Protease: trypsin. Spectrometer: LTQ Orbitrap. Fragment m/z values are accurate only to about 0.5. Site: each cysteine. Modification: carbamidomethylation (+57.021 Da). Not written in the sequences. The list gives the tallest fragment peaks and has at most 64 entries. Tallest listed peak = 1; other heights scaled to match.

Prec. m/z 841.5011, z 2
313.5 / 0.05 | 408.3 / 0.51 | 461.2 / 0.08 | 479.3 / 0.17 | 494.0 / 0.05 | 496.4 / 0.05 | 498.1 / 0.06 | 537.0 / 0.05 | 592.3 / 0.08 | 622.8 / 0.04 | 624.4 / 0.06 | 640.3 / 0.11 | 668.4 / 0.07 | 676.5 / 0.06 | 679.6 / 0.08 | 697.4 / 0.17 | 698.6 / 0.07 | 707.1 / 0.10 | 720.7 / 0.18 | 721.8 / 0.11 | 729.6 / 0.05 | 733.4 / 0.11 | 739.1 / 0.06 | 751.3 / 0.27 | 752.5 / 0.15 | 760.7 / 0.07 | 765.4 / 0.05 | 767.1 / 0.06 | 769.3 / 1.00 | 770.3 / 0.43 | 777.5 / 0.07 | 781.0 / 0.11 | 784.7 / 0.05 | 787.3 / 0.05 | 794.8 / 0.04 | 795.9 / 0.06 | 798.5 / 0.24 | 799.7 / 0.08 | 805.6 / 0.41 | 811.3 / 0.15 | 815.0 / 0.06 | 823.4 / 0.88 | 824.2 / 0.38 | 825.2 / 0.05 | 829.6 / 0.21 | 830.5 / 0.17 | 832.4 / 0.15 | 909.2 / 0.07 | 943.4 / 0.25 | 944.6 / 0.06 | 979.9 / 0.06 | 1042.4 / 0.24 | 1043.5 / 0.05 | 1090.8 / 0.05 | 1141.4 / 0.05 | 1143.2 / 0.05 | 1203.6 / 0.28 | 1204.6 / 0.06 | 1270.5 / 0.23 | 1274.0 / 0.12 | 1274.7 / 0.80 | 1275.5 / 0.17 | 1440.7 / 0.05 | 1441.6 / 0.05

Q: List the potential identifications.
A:
1. LQAVEVVITHLAPGTK[Label:13C(6)], probability 99%

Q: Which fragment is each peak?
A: 408.3 y4, 461.2 y5-H2O, 479.3 y5, 592.3 y6, 640.3 b6, 720.7 y14^2, 832.4 prec-H2O^2, 943.4 y9, 1042.4 y10, 1043.5 y10 isotope, 1141.4 y11, 1203.6 b11, 1204.6 b11 isotope, 1270.5 y12, 1274.7 b12, 1275.5 b12 isotope, 1440.7 y14, 1441.6 y14 isotope

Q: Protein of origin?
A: Calcium-regulated heat stable protein 1 (Carhsp1, Q9CR86), residues 122 to 137.